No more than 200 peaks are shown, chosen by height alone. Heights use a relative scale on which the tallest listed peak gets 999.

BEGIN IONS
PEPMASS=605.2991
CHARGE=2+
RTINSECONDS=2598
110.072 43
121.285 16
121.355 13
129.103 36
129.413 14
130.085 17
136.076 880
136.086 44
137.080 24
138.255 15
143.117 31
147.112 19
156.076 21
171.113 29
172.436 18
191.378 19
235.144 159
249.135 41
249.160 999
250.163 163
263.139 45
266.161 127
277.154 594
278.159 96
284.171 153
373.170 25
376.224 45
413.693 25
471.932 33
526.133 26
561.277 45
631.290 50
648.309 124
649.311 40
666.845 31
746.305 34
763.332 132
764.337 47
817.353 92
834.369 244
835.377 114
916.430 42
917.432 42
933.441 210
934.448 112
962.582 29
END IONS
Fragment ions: a2 (249.160) | imm Y (136.076) | b2 (277.154) | y7 (834.369) | y8 (933.441) | a2 M+1 (250.163) | internal-YV-CO (235.144) | y2 (284.171) | y6 (763.332) | y2-H2O (266.161) | y5 (648.309) | y7 M+1 (835.377) | y8 M+1 (934.448) | b2 M+1 (278.159) | y7-NH3 (817.353) | y6 M+1 (764.337) | internal-YV (263.139) | y4 (561.277) | b3 (376.224) | imm H (110.072) | y5 M+1 (649.311) | y1-H2O (129.103) | y6-NH3 (746.305) | internal-VA-CO (143.117) | internal-VA (171.113) | y6-H2O++ (373.170) | imm Y M+1 (137.080) | y1 (147.112) | y1-NH3 (130.085)
Rank 1: LYVADSYNHK - 99%
Mods: none; Mass error: +0.9 ppm; Cleavages seen: 7 of 9; Protein match: NHL repeat-containing protein 2 (NHLRC2, Q8NBF2); Protein positions: 489-498; Organism: Homo sapiens; Measured neutral mass: 1208.584 Da

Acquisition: Organism of origin: Homo sapiens. The data were collected using HCD fragmentation.